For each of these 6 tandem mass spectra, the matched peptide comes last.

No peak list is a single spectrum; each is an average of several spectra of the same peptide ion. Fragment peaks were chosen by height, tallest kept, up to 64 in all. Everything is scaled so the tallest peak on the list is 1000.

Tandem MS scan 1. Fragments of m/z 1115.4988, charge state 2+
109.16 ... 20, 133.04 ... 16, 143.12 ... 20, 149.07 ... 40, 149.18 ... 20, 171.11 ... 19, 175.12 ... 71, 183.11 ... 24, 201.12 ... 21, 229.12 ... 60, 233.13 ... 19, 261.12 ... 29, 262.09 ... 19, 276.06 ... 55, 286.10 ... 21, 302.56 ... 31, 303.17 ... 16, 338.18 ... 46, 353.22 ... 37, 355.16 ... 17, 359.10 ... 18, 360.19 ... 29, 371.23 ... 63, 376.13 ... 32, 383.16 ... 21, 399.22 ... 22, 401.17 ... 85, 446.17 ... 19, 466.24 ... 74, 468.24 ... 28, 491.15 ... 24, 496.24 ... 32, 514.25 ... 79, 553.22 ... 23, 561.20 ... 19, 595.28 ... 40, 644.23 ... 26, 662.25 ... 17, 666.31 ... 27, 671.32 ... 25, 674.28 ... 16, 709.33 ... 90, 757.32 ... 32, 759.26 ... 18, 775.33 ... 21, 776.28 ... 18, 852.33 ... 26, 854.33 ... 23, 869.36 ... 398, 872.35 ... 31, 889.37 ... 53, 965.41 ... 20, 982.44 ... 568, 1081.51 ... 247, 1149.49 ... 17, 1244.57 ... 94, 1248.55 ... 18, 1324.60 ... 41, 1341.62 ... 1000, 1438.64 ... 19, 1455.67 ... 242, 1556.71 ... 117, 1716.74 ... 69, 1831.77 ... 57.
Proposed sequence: LDGLDC[+57.0215]TNPYVIC[+57.0215]NEQYR (99%)
Intensity explained: 90%
Interpreted peaks: 175.12 y1 +R; 338.18 y2 +Y; 466.24 y3 +Q; 595.28 y4 +E; 709.33 y5 +N; 869.36 y6 +C[+57.0215]; 982.44 y7 +I; 1081.51 y8 +V; 1244.57 y9 +Y; 1341.62 y10 +P; 671.32 y10++; 1455.67 y11 +N; 1556.71 y12 +T; 1716.74 y13 +C[+57.0215]; 1831.77 y14 +D; 229.12 b2 +LD; 399.22 b4 +GL; 514.25 b5 +D; 674.28 b6 +C[+57.0215]; 775.33 b7 +T; 889.37 b8 +N; 1149.49 b10 +PY; 1248.55 b11 +V; 852.33 y6-NH3; 965.41 y7-NH3; 1324.60 y10-NH3; 1438.64 y11-NH3; 496.24 b5-H2O; 757.32 b7-H2O; 872.35 b8-NH3; 201.12 a2; 371.23 a4; 143.12 internal GL-CO; 171.11 internal GL; 233.13 internal PY-CO; 261.12 internal PY; 262.09 internal C[+57.0215]T; 276.06 internal DC[+57.0215]; 360.19 internal PYV; 376.13 internal C[+57.0215]TN; 401.17 internal DGLD; 446.17 internal GLDC[+57.0215]; 491.15 internal DC[+57.0215]TN; 133.04 imm C(cam)

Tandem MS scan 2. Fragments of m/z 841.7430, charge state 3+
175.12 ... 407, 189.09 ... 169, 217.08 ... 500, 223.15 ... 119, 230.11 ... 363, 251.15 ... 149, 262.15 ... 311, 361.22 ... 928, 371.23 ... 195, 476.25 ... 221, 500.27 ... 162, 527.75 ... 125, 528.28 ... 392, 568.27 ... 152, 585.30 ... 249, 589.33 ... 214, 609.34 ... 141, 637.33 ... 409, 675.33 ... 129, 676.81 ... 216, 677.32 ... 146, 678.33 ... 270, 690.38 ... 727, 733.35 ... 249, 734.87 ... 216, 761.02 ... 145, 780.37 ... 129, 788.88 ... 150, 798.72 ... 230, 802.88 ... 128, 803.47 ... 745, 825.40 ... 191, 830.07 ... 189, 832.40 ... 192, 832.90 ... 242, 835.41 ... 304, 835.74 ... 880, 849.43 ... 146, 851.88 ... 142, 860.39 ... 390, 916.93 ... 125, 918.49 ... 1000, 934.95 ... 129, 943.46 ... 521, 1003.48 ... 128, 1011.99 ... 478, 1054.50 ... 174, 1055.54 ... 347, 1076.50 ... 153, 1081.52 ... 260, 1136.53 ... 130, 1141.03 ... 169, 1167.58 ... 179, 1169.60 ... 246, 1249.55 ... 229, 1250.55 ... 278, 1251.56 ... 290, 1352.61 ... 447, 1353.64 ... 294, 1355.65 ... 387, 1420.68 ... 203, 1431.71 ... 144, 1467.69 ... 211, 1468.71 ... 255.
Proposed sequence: KLEEHGMTQLGEN[+0.9840]HDITLDVSR (95%)
Intensity explained: 49%; Source protein: NADPH-dependent aldehyde reductase YqhD (yqhD, Q46856)
Interpreted peaks: 175.12 y1 +R; 262.15 y2 +S; 361.22 y3 +V; 476.25 y4 +D; 589.33 y5 +L; 690.38 y6 +T; 803.47 y7 +I; 918.49 y8 +D; 1055.54 y9 +H; 528.28 y9++; 371.23 b3 +KLE; 500.27 b4 +E; 637.33 b5 +H; 825.40 b7 +GM; 1054.50 b9 +TQ; 527.75 b9++; 1167.58 b10 +L; 1353.64 b12 +GE; 677.32 b12++; 230.11 y4-NH3++; 934.95 y17-H2O++; 1003.48 y18-H2O++; 851.88 b15-H2O++; 609.34 a5; 835.74 precursor-H2O+++

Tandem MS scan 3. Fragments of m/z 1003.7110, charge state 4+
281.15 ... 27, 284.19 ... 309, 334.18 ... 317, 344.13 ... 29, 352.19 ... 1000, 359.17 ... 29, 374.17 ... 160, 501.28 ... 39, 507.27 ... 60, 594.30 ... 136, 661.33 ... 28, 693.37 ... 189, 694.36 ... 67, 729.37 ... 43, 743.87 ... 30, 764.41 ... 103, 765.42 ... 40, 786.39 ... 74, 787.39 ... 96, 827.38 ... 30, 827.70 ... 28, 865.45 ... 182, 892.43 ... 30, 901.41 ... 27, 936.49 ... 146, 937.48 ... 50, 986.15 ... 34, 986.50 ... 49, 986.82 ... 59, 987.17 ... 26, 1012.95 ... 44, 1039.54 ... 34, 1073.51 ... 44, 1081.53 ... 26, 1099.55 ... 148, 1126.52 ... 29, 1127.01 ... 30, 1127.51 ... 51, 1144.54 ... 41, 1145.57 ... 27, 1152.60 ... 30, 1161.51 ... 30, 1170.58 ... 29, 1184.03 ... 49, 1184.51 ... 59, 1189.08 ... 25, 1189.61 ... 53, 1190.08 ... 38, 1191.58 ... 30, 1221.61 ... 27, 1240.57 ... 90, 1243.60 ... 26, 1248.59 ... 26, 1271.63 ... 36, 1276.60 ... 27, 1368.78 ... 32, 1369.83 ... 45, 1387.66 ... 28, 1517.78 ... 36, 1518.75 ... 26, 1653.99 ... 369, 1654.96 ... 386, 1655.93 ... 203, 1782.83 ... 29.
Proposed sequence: LDDTSSEFNTQRVEC[+57.0215]LELDN[+0.9840]LMETAYATAVSANFR (85%) or none of these (15%)
Intensity explained: 28%; Source protein: Succinate dehydrogenase flavoprotein subunit (sdhA, P0AC41)
Interpreted peaks: 507.27 y4; 594.30 y5 +S; 693.37 y6 +V; 764.41 y7 +A; 865.45 y8 +T; 936.49 y9 +A; 1099.55 y10 +Y; 1170.58 y11 +A; 1271.63 y12 +T; 1387.66 y24++; 1012.95 b17++; 1127.01 b19++ +LD; 1184.51 b20++ +N[+0.9840]; 1081.53 y10-H2O; 374.17 internal LME; 694.36 y6 13C; 765.42 y7 13C; 937.48 y9 13C; 1127.51 b19++ 13C

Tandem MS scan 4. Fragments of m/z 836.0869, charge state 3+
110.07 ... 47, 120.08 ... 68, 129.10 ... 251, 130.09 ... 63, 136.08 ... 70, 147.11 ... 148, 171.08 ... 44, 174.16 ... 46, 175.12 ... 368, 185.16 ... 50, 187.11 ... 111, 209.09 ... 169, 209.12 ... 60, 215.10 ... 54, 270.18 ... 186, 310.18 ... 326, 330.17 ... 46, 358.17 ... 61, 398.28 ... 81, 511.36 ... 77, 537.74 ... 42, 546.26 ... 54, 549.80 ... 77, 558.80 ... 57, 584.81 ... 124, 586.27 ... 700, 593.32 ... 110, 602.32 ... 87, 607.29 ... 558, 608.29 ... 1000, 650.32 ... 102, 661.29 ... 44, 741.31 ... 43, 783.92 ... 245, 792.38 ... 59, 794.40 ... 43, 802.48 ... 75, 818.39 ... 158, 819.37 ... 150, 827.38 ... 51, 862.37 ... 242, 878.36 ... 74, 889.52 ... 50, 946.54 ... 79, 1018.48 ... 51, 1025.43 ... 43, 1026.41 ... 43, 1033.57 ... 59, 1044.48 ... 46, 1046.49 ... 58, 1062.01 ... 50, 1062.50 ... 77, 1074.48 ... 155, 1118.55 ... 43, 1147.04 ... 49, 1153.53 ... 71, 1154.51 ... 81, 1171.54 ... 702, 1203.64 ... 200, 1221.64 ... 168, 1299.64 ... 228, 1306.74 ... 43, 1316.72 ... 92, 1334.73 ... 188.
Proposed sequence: KGVILSGFSGSTSIPPVHDN[+0.9840]SDYK (90%)
Intensity explained: 29%; Source protein: Trimethylamine-N-oxide reductase 1 (torA, P33225)
Interpreted peaks: 147.11 y1 +K; 310.18 y2 +Y; 398.28 b4; 511.36 b5 +L; 802.48 b8 +SGF; 889.52 b9 +S; 946.54 b10 +G; 1033.57 b11 +S; 1221.64 b13 +TS; 1334.73 b14 +I; 129.10 y1-H2O; 130.09 y1-NH3; 1154.51 y10-H2O; 1046.49 y20-NH3++; 558.80 b12-H2O++; 1203.64 b13-H2O; 602.32 b13-H2O++; 1316.72 b14-H2O; 1306.74 a14; 270.18 internal GVI; 546.26 internal PPVHD; 661.29 internal PPVHDN[+0.9840]; 110.07 imm H; 120.08 imm F; 136.08 imm Y

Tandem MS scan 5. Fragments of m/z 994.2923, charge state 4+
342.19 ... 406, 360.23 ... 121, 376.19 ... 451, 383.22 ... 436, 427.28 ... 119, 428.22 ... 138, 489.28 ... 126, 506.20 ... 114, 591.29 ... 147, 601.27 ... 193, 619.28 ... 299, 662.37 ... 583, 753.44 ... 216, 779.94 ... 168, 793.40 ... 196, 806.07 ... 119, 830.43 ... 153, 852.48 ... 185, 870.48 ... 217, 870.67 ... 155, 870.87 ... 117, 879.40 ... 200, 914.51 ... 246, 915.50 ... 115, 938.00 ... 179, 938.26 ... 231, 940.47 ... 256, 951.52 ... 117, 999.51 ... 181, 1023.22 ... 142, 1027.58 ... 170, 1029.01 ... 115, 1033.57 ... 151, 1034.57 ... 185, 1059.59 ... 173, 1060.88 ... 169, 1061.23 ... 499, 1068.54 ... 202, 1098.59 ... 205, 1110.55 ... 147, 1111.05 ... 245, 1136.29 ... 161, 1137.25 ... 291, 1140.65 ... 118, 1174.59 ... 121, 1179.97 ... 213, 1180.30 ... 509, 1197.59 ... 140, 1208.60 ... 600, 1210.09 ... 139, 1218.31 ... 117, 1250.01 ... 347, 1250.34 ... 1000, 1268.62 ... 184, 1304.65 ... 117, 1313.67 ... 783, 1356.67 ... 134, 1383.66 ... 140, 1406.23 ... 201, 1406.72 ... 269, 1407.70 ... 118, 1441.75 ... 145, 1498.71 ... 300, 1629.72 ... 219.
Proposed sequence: LIPLMILNALAGKPLPVYGNGQQIRDWLYVEDHAR (90%)
Intensity explained: 45%
Interpreted peaks: 383.22 y3 +HAR; 1029.01 y17++; 1110.55 y18++ +Y; 1208.60 y20++ +PV; 806.07 y20+++; 1313.67 y22++ +PL; 1406.23 y24++ +GK; 1441.75 y25++ +A; 1060.88 y28+++ +NAL; 1098.59 y29+++ +L; 1136.29 y30+++ +I; 1179.97 y31+++ +M; 1250.01 y33+++ +PL; 1304.65 y22-H2O++; 342.19 internal PLM; 1061.23 y28+++ 13C; 1111.05 y18++ 13C; 1180.30 y31+++ 13C; 1250.34 y33+++ 13C; 1406.72 y24++ 13C

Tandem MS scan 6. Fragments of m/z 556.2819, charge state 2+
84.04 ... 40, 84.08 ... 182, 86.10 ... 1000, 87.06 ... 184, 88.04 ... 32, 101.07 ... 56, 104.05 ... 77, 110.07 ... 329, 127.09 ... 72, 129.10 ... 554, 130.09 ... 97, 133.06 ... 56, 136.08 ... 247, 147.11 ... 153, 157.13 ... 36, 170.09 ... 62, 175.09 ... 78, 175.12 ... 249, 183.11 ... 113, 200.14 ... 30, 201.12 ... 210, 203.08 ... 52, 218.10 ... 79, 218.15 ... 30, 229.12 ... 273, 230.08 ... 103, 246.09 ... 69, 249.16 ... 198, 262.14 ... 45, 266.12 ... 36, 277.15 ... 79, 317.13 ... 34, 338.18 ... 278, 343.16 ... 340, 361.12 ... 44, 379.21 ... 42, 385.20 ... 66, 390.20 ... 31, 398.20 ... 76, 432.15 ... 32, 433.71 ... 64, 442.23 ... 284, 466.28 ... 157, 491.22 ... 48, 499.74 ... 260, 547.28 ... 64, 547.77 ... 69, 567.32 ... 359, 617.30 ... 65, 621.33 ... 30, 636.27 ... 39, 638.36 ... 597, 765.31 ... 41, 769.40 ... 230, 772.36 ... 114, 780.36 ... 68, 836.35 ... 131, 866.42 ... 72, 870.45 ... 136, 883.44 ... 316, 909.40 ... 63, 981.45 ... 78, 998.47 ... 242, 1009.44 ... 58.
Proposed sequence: LDNMATKYR (99%)
Intensity explained: 70%; Source protein: Major outer membrane lipoprotein Lpp (lpp, P69776)
Interpreted peaks: 175.12 y1 +R; 338.18 y2 +Y; 466.28 y3 +K; 567.32 y4 +T; 638.36 y5 +A; 769.40 y6 +M; 385.20 y6++; 883.44 y7 +N; 442.23 y7++; 998.47 y8 +D; 499.74 y8++; 229.12 b2 +LD; 343.16 b3 +N; 621.33 y5-NH3; 866.42 y7-NH3; 433.71 y7-NH3++; 981.45 y8-NH3; 491.22 y8-NH3++; 201.12 a2; 547.28 precursor-H2O++; 547.77 precursor-NH3++; 175.09 internal MA-CO; 203.08 internal MA; 218.10 internal NM-CO; 230.08 internal DN; 246.09 internal NM; 317.13 internal NMA; 361.12 internal DNM; 432.15 internal DNMA; 84.08 imm K-NH3; 86.10 imm L/I; 87.06 imm N; 88.04 imm D; 104.05 imm M; 136.08 imm Y

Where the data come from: Sample organism: Escherichia coli. The fragmentation method was HCD.